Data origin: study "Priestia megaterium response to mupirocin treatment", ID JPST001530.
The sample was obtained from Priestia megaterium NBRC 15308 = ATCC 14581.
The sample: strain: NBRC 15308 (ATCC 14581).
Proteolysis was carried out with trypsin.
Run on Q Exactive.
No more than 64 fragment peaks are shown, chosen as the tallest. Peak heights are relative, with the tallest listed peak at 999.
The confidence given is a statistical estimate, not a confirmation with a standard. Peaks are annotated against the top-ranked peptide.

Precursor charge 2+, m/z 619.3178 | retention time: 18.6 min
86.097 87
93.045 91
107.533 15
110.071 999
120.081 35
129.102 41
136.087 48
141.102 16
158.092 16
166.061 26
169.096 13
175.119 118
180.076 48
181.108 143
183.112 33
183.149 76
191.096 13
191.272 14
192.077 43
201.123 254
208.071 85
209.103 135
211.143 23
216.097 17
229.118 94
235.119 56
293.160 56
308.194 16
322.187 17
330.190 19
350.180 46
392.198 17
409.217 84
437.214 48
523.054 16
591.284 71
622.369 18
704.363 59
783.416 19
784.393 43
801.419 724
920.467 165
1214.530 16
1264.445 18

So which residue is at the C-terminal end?
R, arginine.

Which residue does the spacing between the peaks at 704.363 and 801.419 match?
The distance between the peaks is 97.056, which fits the residue mass of proline (P), 97.053.

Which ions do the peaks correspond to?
{"y1 +R": 175.119, "y5": 591.284, "y6 +I": 704.363, "y7 +P": 801.419, "b2 +DI": 229.118, "b4 +AH": 437.214, "y1-17": 158.092, "y7-18": 783.416, "y7-17": 784.393, "y8-18": 920.467, "a2": 201.123, "a4": 409.217, "int(AH-28)": 181.108, "int(PI-28)": 183.149, "int(AH)": 209.103, "int(PI)": 211.143, "int(NT)": 216.097, "int(HP)": 235.119, "int(IAH)": 322.187, "immonium L/I": 86.097, "immonium H": 110.071}

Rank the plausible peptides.
DIAHPINSNTR
Conf.: 0.99